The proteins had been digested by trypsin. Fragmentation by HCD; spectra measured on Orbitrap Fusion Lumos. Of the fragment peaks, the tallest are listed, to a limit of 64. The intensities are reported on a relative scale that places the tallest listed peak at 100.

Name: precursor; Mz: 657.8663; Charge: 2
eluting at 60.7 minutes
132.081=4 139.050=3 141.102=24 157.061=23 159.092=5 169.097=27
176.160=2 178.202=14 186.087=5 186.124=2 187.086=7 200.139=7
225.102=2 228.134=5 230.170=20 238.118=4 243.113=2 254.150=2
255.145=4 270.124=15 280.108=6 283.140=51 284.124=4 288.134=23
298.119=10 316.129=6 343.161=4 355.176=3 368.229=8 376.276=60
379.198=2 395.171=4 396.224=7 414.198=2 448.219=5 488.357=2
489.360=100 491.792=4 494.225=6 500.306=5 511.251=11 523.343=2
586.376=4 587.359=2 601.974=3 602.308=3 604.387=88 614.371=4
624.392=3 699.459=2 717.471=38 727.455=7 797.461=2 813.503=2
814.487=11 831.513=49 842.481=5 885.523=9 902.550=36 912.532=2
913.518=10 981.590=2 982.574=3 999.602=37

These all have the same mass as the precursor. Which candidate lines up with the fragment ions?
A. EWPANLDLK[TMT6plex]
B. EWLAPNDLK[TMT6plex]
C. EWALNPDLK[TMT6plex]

Choose A, EWPANLDLK[TMT6plex]. Number of matched b and y ions: 9 for A, 6 for B and 6 for C.

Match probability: 99%
Annotation:
- 489.360: y2
- 604.387: y3
- 376.276: y1
- 283.140: int(PAN)
- 831.513: y5
- 717.471: y4
- 999.602: y7
- 902.550: y6
- 169.097: int(PA)
- 141.102: int(PA-CO)
- 288.134: a2
- 230.170: tag ion
- 814.487: y5-NH3
- 511.251: int(PANLD)
- 298.119: b2-H2O
- 885.523: y6-NH3
- 396.224: int(PANL)
- 200.139: int(NL-CO)
- 316.129: b2
- 186.087: int(AN)
- 159.092: Imm-W
- 500.306: y7²⁺
- 228.134: int(NL)
- 491.792: y7-NH3²⁺
- 586.376: y3-H2O
- 395.171: b3-H2O
- 343.161: int(NLD)
- 982.574: y7-NH3
- 355.176: int(WPA)
- 813.503: y5-H2O
- 699.459: y4-H2O
- 414.198: int(ANLD)
- 981.590: y7-H2O
- 587.359: y3-NH3